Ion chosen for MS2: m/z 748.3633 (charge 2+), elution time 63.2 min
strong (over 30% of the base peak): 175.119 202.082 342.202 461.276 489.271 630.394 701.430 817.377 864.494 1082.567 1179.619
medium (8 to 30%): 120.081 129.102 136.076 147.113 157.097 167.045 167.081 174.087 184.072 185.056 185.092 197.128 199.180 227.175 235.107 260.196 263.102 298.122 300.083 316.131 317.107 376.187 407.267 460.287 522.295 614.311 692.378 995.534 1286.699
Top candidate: NSDPSMYAGITALR
Match probability: 99%
Other candidates: none found
Mods: none
Chemical formula: C63H102N18O22S
Precursor error: -1.1 ppm
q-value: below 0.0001
Protein match: Complement C1s-1 subcomponent (C1s2, Q8CFG8)
Location: 480-493
Neutral mass: 1494.712 Da
Residues whose order the peaks leave open: N1-S2, G9-I10, T11-L13
Annotated peaks:
136.076  immonium Y
157.097  internal PS-CO
167.081  internal PS-H2O
174.087  a2
175.119  y1
184.072  b2-H2O
185.056  b2-NH3
185.092  internal PS
202.082  b2
235.107  internal YA
298.122  internal PSM-H2O
300.083  b3-NH3
316.131  internal PSM
317.107  b3
460.287  y4
630.394  y6
701.430  y7
864.494  y8
995.534  y9
1082.567  y10
1179.619  y11

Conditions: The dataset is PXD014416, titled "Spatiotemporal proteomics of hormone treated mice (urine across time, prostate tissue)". Species of origin: Mus musculus. Conditions of this sample: material: prostate; treatment: untreated; time: 8 weeks. The proteins were cleaved with trypsin. The instrument was Q Exactive, and the fragmentation method was HCD.